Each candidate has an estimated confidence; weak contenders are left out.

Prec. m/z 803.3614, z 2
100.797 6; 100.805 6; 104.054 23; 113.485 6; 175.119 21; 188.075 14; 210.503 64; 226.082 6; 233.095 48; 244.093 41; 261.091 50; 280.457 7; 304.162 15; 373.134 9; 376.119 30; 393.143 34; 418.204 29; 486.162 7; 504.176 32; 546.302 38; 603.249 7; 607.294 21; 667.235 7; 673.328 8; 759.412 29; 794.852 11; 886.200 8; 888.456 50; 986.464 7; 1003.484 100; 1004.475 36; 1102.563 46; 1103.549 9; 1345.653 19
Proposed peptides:
- MEDQVDENVKNER (99%)
Modifications: none | Monoisotopic mass: 1604.7100 Da | Matched intensity: 76% | Backbone bonds with an ion: 10 of 12 | From protein: Threonylcarbamoyladenosine tRNA methylthiotransferase MtaB (mtaB, P54462) | Organism: Bacillus subtilis | Order not shown by the fragments: M1-E2, N8-V9
Fragment annotation: 1003.484 [y8], 261.091 [b2], 888.456 [y7], 233.095 [a2], 1102.563 [y9], 244.093 [int. DQ], 546.302 [y4], 504.176 [b4], 376.119 [b3], 418.204 [y3], 759.412 [y6], 104.054 [Imm-M], 175.119 [y1], 607.294 [y10-NH3^2], 1345.653 [y11], 304.162 [y2], 794.852 [prec-NH3^2], 373.134 [int. EDQ], 673.328 [y11^2], 986.464 [y8-NH3], 486.162 [b4-H2O], 603.249 [b5]

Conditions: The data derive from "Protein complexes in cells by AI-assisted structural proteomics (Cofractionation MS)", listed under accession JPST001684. Source organism: Bacillus subtilis subsp. subtilis str. 168. Conditions of this sample: strain: 168. Enzyme: trypsin. Instrument for these spectra: Q Exactive.